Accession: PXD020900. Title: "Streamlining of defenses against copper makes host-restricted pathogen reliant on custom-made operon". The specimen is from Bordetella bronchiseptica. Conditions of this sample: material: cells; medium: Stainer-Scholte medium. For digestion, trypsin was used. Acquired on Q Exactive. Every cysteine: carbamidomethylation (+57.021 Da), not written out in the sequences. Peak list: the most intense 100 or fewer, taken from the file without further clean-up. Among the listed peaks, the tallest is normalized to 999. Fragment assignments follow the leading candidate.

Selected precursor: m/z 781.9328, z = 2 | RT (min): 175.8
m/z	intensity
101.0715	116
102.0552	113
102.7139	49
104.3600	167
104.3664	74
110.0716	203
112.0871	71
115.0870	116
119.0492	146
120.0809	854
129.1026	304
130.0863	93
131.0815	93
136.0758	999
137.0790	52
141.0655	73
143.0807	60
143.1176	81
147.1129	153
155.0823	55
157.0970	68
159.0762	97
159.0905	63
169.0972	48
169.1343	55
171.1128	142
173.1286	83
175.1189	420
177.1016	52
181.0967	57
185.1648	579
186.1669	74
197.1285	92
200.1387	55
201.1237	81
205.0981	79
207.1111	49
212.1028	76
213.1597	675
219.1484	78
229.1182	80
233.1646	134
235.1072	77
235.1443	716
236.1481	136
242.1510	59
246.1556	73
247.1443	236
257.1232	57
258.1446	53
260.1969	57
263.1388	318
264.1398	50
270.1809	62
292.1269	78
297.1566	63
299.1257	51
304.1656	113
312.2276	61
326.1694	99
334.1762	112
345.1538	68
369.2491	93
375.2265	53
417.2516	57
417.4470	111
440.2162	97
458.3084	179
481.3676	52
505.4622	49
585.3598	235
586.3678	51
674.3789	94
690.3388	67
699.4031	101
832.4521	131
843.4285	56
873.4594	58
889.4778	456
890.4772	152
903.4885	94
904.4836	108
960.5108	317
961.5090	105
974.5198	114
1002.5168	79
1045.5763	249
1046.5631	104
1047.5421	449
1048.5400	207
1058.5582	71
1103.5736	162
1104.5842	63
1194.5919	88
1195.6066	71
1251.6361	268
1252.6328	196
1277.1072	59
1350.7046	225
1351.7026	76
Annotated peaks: 175.1189 = y1 +R; 246.1556 = y2 +A; 458.3084 = y4 +VI; 832.4521 = y8; 960.5108 = y10 +AG; 1047.5421 = y11 +S; 1251.6361 = y13 +GF; 1350.7046 = y14 +V; 213.1597 = b2 +IV; 312.2276 = b3 +V; 369.2491 = b4 +G; 889.4778 = b10; 185.1648 = a2; 292.1269 = int(GFS); 304.1656 = int(VGF); 112.0871 = imm(R-NH3); 120.0809 = imm(F); 186.1669 = a2 M+1; 890.4772 = b10 M+1; 961.5090 = y10 M+1; 1048.5400 = y11 M+1; 1252.6328 = y13 M+1; 1351.7026 = y14 M+1
Proposed sequence: IVVGFSAGGTTDVIAR [0.99]
Molecular formula: C69H115N19O22
Calculated mass: 1561.8464 Da
Error: +3.0 ppm
Explained intensity: 40%
Bond coverage: 10 of 15
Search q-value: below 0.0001
Protein match: Tripartite tricarboxylate transporter family receptor (L490_1500, A0ABR4R8Y7)
Protein positions: 41-56
Stretches of unproven order: I1-V2, A7-G8, G9-T10, T11-D12, V13-I14